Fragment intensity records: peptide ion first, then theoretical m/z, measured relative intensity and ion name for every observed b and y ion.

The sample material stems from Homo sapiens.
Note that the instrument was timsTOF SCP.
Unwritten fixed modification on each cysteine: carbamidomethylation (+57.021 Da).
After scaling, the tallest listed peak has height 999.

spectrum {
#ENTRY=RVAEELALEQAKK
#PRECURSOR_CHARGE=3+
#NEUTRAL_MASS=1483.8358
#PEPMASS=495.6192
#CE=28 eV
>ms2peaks
1139.605	79 (b10)
1011.547	79 (b9)
900.551	60 (y8)
882.504	84 (b8)
787.467	412 (y7)
769.420	306 (b7)
716.430	699 (y6)
698.383	858 (b6)
603.346	346 (y5)
585.299	999 (b5)
474.303	187 (y4)
456.257	381 (b4)
450.779	110 (y8++)
394.237	149 (y7++)
385.214	103 (b7++)
358.719	141 (y6++)
349.695	87 (b6++)
346.245	308 (y3)
327.214	150 (b3)
293.153	99 (b5++)
275.208	32 (y2)
}

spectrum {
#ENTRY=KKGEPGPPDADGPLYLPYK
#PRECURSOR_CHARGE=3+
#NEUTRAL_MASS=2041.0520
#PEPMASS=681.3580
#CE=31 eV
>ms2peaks
1136.599	250 (y10)
1065.562	361 (y9)
950.535	351 (y8)
948.481	584 (b18++)
906.468	69 (b9)
893.513	287 (y7)
864.928	606 (y16++)
818.422	643 (b16++)
800.406	404 (y15++)
796.460	478 (y6)
791.441	388 (b8)
761.880	159 (b15++)
723.369	999 (y13++)
694.388	367 (b7)
683.376	388 (y5)
680.349	494 (b14++)
623.807	494 (b13++)
597.336	494 (b6)
575.280	313 (b12++)
546.770	802 (b11++)
540.314	319 (b5)
533.284	553 (y9++)
520.313	478 (y4)
489.256	701 (b10++)
475.771	420 (y8++)
453.738	723 (b9++)
447.260	468 (y7++)
443.261	760 (b4)
407.229	521 (y3)
396.224	712 (b8++)
347.698	622 (b7++)
314.219	489 (b3)
310.176	372 (y2)
}

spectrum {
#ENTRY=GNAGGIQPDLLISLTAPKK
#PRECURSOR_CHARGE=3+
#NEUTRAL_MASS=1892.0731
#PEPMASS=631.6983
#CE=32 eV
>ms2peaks
1295.793	292 (y12)
1036.542	95 (b11)
970.630	251 (y9)
923.458	197 (b10)
861.512	399 (y17++)
857.545	333 (y8)
825.993	473 (y16++)
810.374	222 (b9)
797.482	312 (y15++)
744.461	999 (y7)
712.430	415 (y13++)
657.429	288 (y6)
648.400	206 (y12++)
598.294	460 (b7)
544.345	592 (y5)
542.360	419 (y10++)
470.236	181 (b6)
443.298	493 (y4)
429.276	584 (y8++)
372.261	382 (y3)
357.152	333 (b5)
275.208	403 (y2)
243.109	308 (b3)
}

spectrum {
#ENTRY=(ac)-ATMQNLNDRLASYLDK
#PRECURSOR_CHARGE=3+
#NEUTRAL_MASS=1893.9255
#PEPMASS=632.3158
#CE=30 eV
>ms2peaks
1194.611	40 (y10)
965.541	40 (y8)
891.446	625 (y15++)
840.922	518 (y14++)
775.402	414 (y13++)
711.373	297 (y12++)
696.356	400 (y6)
654.351	756 (y11++)
597.809	518 (y10++)
540.788	999 (y9++)
538.287	324 (y4)
483.274	544 (y8++)
262.140	122 (y2)
}

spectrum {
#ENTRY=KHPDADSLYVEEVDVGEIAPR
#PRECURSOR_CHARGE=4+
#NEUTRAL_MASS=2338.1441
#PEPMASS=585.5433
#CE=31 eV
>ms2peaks
1483.706	127 (b13)
1255.595	91 (b11)
1126.553	50 (b10)
1027.484	165 (b9)
955.521	69 (y9)
864.421	268 (b8)
856.452	127 (y8)
849.404	130 (b15++)
799.870	175 (b14++)
751.337	125 (b7)
741.425	118 (y7)
692.823	184 (b12++)
664.305	112 (b6)
642.357	999 (y6)
628.301	585 (b11++)
607.307	173 (y11++)
585.336	318 (y5)
563.780	208 (b10++)
549.278	161 (b5)
514.246	204 (b9++)
478.241	67 (b4)
456.293	427 (y4)
432.714	259 (b8++)
363.214	72 (b3)
343.209	304 (y3)
321.682	173 (y6++)
272.172	142 (y2)
}

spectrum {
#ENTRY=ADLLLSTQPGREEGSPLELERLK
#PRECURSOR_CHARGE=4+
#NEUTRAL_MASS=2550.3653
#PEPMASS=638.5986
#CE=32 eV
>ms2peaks
1270.700	404 (y11)
1152.637	484 (b11)
1141.658	48 (y10)
1070.074	643 (y19++)
1013.532	330 (y18++)
997.604	500 (y8)
970.016	399 (y17++)
919.492	399 (y16++)
900.551	271 (y7)
855.463	489 (y15++)
842.462	361 (b8)
806.936	414 (y14++)
787.467	271 (y6)
734.376	579 (b14++)
714.403	654 (b7)
658.425	345 (y5)
635.854	903 (y11++)
545.341	494 (y4)
542.822	563 (y9++)
526.324	324 (b5)
499.306	781 (y8++)
450.779	48 (y7++)
416.298	276 (y3)
413.239	516 (b4)
394.237	558 (y6++)
300.155	999 (b3)
}

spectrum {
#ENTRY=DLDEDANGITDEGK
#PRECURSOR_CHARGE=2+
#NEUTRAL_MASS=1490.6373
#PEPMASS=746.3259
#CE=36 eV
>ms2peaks
1263.534	336 (y12)
1148.507	191 (y11)
1019.464	370 (y10)
943.400	149 (b9)
904.437	196 (y9)
833.400	910 (y8)
830.316	251 (b8)
773.295	455 (b7)
719.357	587 (y7)
662.336	276 (y6)
659.252	344 (b6)
588.215	353 (b5)
549.251	999 (y5)
473.188	646 (b4)
448.204	748 (y4)
344.145	417 (b3)
333.177	774 (y3)
229.118	378 (b2)
}

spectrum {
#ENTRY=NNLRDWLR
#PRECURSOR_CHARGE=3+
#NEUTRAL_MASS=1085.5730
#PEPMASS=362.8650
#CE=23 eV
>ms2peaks
589.309	240 (y4)
486.772	876 (y7++)
474.282	376 (y3)
429.751	908 (y6++)
373.209	999 (y5++)
288.203	623 (y2)
}

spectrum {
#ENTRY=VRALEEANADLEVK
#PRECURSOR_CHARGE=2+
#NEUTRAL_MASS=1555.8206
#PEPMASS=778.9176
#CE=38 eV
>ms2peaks
1182.611	280 (b11)
1117.537	253 (y10)
1069.527	293 (b10)
859.452	355 (y8)
769.420	280 (b7)
698.383	377 (b6)
674.372	289 (y6)
569.341	320 (b5)
488.308	999 (y4)
375.224	826 (y3)
246.181	342 (y2)
}

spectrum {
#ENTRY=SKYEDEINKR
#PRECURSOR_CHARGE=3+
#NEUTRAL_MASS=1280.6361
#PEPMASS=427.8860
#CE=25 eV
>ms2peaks
903.453	230 (y7)
865.394	281 (b7)
774.410	861 (y6)
752.310	362 (b6)
659.383	396 (y5)
623.267	557 (b5)
597.809	586 (y9++)
533.762	999 (y8++)
530.341	896 (y4)
508.240	683 (b4)
452.230	718 (y7++)
417.257	637 (y3)
387.709	758 (y6++)
303.214	258 (y2)
265.674	534 (y4++)
}